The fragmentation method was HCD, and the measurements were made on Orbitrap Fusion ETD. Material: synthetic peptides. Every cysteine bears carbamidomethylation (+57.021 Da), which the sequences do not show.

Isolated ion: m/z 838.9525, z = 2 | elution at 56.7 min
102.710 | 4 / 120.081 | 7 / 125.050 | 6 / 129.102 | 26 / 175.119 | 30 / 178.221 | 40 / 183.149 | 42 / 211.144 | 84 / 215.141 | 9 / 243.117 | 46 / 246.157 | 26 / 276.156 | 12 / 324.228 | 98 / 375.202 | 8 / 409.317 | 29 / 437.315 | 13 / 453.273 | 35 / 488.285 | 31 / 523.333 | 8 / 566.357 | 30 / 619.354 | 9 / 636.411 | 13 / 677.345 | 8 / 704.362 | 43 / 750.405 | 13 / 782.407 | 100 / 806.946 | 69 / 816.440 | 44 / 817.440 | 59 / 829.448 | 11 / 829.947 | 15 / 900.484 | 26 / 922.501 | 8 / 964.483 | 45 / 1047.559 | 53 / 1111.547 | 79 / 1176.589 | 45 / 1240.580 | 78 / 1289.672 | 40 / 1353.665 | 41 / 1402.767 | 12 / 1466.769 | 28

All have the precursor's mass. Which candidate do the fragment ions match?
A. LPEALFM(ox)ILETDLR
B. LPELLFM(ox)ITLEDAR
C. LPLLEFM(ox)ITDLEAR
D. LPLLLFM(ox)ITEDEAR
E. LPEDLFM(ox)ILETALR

C; LPLLEFM(ox)ITDLEAR. Matched ions (b and y): 4 for A, 11 for B, 17 for C, 11 for D and 4 for E.

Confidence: 0.99
Assignments:
* 120.081 = imm F
* 175.119 = y1
* 183.149 = a2
* 211.144 = b2
* 215.141 = IT internal
* 246.157 = y2
* 324.228 = b3
* 375.202 = y3
* 409.317 = a4
* 437.315 = b4
* 453.273 = PLLE internal
* 488.285 = y4
* 566.357 = b5
* 677.345 = y11++
* 704.362 = y6
* 750.405 = y13-CH4SO++
* 782.407 = y13++
* 806.946 = parent-CH4SO++
* 817.440 = y7
* 829.947 = parent-H2O++
* 900.484 = y8-CH4SO
* 964.483 = y8
* 1047.559 = y9-CH4SO
* 1111.547 = y9
* 1176.589 = y10-CH4SO
* 1240.580 = y10
* 1289.672 = y11-CH4SO
* 1353.665 = y11
* 1402.767 = y12-CH4SO
* 1466.769 = y12